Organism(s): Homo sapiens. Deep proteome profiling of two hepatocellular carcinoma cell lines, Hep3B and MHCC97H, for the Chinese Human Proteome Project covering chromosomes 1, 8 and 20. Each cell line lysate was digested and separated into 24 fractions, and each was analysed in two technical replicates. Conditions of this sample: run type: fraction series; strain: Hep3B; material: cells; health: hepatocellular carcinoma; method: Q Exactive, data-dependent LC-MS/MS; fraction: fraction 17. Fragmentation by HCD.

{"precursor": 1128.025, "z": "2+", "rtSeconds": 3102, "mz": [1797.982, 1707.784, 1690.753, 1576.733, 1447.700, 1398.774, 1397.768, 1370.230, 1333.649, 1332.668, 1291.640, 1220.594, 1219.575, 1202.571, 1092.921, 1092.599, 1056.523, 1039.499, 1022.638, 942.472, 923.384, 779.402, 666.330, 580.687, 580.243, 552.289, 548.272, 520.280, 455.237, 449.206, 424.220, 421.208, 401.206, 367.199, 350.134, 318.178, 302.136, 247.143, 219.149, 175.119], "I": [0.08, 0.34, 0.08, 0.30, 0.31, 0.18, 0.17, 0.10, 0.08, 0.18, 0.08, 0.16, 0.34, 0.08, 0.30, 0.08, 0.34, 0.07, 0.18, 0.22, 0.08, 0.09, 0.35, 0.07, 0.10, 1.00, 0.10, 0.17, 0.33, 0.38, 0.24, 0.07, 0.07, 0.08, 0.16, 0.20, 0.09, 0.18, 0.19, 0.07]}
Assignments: 219.149 a2; 247.143 b2; 302.136 SDV internal; 318.178 y3; 350.134 FSD internal; 421.208 a4; 449.206 b4; 455.237 y4; 520.280 a5; 548.272 b5; 552.289 y5; 666.330 y6; 923.384 b8; 942.472 y8; 1039.499 y9-17; 1056.523 y9; 1202.571 y10-17; 1219.575 y10; 1332.668 y11; 1447.700 y12; 1576.733 y13; 1690.753 y14-17; 1707.784 y14
Peptide: VFSDVMEDLYNYINPHNGK
Confidence: 99%
Theoretical neutral mass: 2254.0365 Da | Matched intensity: 72% | Source protein: Ribonucleoside-diphosphate reductase large subunit (RRM1, P23921) | Protein positions: 93-111 | Protein's organism: Homo sapiens | Measured neutral mass: 2254.035 Da